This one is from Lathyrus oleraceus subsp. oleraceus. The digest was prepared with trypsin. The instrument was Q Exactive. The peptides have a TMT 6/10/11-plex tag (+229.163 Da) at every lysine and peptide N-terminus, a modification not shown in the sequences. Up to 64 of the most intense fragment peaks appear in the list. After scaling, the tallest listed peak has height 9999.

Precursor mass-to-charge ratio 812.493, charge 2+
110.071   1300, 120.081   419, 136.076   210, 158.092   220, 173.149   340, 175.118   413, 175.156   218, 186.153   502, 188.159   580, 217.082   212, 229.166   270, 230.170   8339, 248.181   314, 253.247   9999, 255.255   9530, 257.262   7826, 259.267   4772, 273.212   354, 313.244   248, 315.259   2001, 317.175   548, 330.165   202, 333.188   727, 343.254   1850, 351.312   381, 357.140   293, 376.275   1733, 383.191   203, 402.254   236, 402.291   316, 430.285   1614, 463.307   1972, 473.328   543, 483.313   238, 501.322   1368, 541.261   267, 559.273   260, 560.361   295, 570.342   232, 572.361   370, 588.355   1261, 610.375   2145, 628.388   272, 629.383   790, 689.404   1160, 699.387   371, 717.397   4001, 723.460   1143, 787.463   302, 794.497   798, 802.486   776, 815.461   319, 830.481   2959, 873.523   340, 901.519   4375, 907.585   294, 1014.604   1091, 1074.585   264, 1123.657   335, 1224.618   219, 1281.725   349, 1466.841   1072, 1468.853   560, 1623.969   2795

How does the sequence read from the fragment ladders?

At charge 2+, a precursor m/z of 812.493 gives a neutral mass of 1622.971 Da.

From the C-terminus, the y series, with water plus one proton (19.018) as its origin:
y1 376.275: +357.257 = K(+229.16)
y2 463.307: +87.032 = S
y3 610.375: +147.068 = F
y4 723.460: +113.085 = L/I
y5 794.497: +71.037 = A
y6 907.585: +113.088 = L/I
y8 1123.657: +216.072 = possibly D + T, or E + S
y10 1281.725: +158.068 = possibly A + S, or G + T
Last y -> MH+ (whole peptide): 342.25 = L/I with the terminal +229.16

b ladder, read from the N-terminal end, beginning with a proton (1.007):
b1 343.254: +342.247 = L/I with the terminal +229.16
b2 430.285: +87.031 = S
b3 501.322: +71.037 = A
b4 588.355: +87.033 = S
b5 717.397: +129.042 = E
b6 830.481: +113.084 = L/I
b7 901.519: +71.038 = A
b8 1014.604: +113.085 = L/I
Spacing between the final b ion and MH+ minus water: 591.36 = an unresolved gap

The matched peptide is LSASELAIFSK, calculated mass 1622.965 Da. Telling L from I takes more than these masses.

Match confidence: 99%
Fragment assignments: 376.275: y(1) | 463.307: y(2) | 610.375: y(3) | 723.460: y(4) | 794.497: y(5) | 907.585: y(6) | 1123.657: y(8) | 1281.725: y(10) | 343.254: b(1) | 430.285: b(2) | 501.322: b(3) | 588.355: b(4) | 717.397: b(5) | 830.481: b(6) | 901.519: b(7) | 1014.604: b(8) | 483.313: b(3)-H2O | 570.342: b(4)-H2O | 699.387: b(5)-H2O | 315.259: a(1) | 402.291: a(2) | 473.328: a(3) | 560.361: a(4) | 689.404: a(5) | 802.486: a(6) | 873.523: a(7) | 1623.969: prec | 330.165: int. SEL | 120.081: Imm-F | 230.170: tag ion